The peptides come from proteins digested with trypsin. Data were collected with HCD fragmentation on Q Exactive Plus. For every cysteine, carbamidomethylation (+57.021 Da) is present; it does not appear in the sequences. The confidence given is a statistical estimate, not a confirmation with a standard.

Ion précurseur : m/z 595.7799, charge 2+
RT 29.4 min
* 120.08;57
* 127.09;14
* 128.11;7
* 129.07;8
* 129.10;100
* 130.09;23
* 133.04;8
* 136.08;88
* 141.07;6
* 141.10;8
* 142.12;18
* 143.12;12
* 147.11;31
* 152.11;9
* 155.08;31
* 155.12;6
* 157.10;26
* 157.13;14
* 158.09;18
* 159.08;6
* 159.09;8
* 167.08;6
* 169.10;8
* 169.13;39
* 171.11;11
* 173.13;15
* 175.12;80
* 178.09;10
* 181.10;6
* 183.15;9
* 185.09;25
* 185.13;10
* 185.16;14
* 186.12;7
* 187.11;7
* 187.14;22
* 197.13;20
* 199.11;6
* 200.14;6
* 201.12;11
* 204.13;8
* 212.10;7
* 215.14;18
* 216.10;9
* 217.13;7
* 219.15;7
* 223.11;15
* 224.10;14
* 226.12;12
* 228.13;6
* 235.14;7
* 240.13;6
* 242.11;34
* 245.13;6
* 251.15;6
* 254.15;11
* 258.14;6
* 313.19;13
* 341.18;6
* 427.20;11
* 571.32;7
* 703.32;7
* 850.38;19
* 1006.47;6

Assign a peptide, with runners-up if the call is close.
SPGVFFEHDR
Posterior probability: 0.98

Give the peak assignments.
m/z 120.08: immonium F
m/z 157.10: a2
m/z 158.09: y1-17
m/z 167.08: b2-18
m/z 175.12: y1
m/z 185.09: b2
m/z 224.10: b3-18
m/z 242.11: b3
m/z 254.15: PGV internal
m/z 313.19: a4
m/z 341.18: b4
m/z 427.20: y3
m/z 703.32: y5
m/z 850.38: y6
m/z 1006.47: y8

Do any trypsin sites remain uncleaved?
The peptide contains none.

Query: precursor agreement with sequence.
Calculated m/z 595.7831 implies an error of -5.3 ppm.

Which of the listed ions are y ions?
y1, y3, y5, y6 and y8.

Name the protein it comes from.
DNA-directed RNA polymerase subunit beta (rpoB, A0A0F7KDD2, Nitrosomonas communis), residues 156 to 165; the same sequence is also encoded elsewhere (other genes: 2).